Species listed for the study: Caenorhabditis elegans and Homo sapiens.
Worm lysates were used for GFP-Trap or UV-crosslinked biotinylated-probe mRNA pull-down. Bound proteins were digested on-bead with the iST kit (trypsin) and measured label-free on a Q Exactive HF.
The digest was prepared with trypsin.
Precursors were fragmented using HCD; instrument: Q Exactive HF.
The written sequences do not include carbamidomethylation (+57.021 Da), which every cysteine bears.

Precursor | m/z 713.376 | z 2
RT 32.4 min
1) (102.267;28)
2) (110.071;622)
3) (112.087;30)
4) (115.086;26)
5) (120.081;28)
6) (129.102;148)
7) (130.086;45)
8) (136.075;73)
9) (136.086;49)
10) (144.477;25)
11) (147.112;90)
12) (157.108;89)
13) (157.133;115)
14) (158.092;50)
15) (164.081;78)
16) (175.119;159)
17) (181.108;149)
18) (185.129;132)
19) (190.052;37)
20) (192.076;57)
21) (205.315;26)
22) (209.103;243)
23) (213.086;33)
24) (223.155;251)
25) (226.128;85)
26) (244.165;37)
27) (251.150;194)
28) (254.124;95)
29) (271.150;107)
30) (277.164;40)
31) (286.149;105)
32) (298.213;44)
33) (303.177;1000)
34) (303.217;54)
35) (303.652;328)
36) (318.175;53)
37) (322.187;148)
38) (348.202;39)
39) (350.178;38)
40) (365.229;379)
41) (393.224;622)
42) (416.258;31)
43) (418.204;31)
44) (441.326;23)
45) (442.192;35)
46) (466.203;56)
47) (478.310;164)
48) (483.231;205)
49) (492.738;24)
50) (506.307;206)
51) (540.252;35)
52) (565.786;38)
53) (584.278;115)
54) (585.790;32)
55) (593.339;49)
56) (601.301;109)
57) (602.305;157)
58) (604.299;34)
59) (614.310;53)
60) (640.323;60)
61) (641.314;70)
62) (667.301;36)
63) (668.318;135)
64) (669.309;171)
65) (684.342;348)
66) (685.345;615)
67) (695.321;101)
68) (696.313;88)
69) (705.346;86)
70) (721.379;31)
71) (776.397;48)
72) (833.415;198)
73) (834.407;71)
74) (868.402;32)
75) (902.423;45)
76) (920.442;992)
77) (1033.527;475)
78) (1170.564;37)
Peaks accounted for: 175.119 [y1], 303.177 [y2], 418.204 [y3], 604.299 [y5], 705.346 [y6], 776.397 [y7], 833.415 [y8], 920.442 [y9], 1033.527 [y10], 585.790 [y11^2+], 185.129 [b2], 393.224 [b4], 506.307 [b5], 593.339 [b6], 157.108 [y1-H2O], 158.092 [y1-NH3], 286.149 [y2-NH3], 902.423 [y9-H2O], 157.133 [a2], 365.229 [a4], 478.310 [a5], 181.108 [internal AH-CO], 209.103 [internal AH], 223.155 [internal HI-CO], 251.150 [internal HI], 322.187 [internal LAH], 110.071 [immonium H], 112.087 [immonium R-NH3]
Matches:
  ALAHISGATSVDQR 99%
Elemental formula: C59H100N20O21 | Calculated monoisotopic mass: 1424.7372 Da | Explained intensity: 61% | Backbone bonds with an ion: 11 of 13 | Species: Homo sapiens | Neutral mass: 1424.737 Da | Cleavage: one end was not made by the enzyme | Stretches of unproven order: A1-L2, S10-V11